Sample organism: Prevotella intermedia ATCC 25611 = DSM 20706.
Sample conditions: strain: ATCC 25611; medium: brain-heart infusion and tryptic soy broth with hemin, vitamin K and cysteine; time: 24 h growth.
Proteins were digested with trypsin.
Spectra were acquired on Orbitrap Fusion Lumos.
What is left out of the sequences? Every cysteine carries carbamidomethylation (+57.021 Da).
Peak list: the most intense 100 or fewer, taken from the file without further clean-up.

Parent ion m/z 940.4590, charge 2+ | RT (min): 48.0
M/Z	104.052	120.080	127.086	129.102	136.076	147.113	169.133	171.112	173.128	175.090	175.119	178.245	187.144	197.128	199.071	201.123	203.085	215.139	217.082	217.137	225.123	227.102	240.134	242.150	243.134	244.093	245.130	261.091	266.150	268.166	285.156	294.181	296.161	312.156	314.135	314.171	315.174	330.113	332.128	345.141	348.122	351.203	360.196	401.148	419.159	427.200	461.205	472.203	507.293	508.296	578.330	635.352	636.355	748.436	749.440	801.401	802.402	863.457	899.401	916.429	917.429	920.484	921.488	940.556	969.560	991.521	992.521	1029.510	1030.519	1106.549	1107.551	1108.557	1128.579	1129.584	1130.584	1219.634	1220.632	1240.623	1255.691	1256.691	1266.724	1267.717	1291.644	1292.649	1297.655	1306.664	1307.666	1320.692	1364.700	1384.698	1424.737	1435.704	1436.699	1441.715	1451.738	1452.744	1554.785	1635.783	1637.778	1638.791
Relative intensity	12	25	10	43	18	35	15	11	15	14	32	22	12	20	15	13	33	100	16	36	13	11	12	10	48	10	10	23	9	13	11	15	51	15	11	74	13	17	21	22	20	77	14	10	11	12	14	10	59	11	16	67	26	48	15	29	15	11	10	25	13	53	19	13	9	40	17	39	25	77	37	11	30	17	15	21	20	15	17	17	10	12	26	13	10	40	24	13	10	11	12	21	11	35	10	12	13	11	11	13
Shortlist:
1. EIAMESIDAGDIGAGVGFK	very strong
Mods: none
Chemical formula: C81H130N20O29S
Calculated mass: 1878.9033 Da
Matched intensity: 65%
Bond coverage: 16 of 18
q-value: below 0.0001
Source protein: Elongation factor G (fusA, A0A0S3UJJ2)
Position in protein: 366-384
Protein's organism: Prevotella intermedia
Measured neutral mass: 1878.903 Da
Residues the ladder does not order: E1-I2, G15-V16
Interpreted peaks: 147.113 [y1]; 294.181 [y2]; 351.203 [y3]; 507.293 [y5]; 578.330 [y6]; 635.352 [y7]; 748.436 [y8]; 863.457 [y9]; 920.484 [y10]; 991.521 [y11]; 1106.549 [y12]; 1219.634 [y13]; 1306.664 [y14]; 1435.704 [y15]; 1637.778 [y17]; 243.134 [b2]; 314.171 [b3]; 129.102 [y1-H2O]; 225.123 [b2-H2O]; 296.161 [b3-H2O]; 427.200 [b4-H2O]; 215.139 [a2]; 171.112 [internal-IG]; 173.128 [internal-SI-CO]; 175.090 [internal-AM-CO]; 199.071 [internal-ES-H2O]; 201.123 [internal-SI]; 203.085 [internal-AM]; 217.082 [internal-ES]; 242.150 [internal-IGA]; 244.093 [internal-DAG]; 261.091 [internal-ME]; 285.156 [internal-GAGV]; 330.113 [internal-MES-H2O]; 332.128 [internal-AME]; 348.122 [internal-MES]; 419.159 [internal-AMES]; 461.205 [internal-MESI]; 104.052 [immonium M]; 120.080 [immonium F]; 315.174 [b3 13C]; 508.296 [y5 13C]; 636.355 [y7 13C]; 749.440 [y8 13C]; 921.488 [y10 13C]; 992.521 [y11 13C]; 1107.551 [y12 13C]; 1108.557 [y12 13C2]; 1220.632 [y13 13C]; 1307.666 [y14 13C]; 1436.699 [y15 13C]; 1638.791 [y17 13C]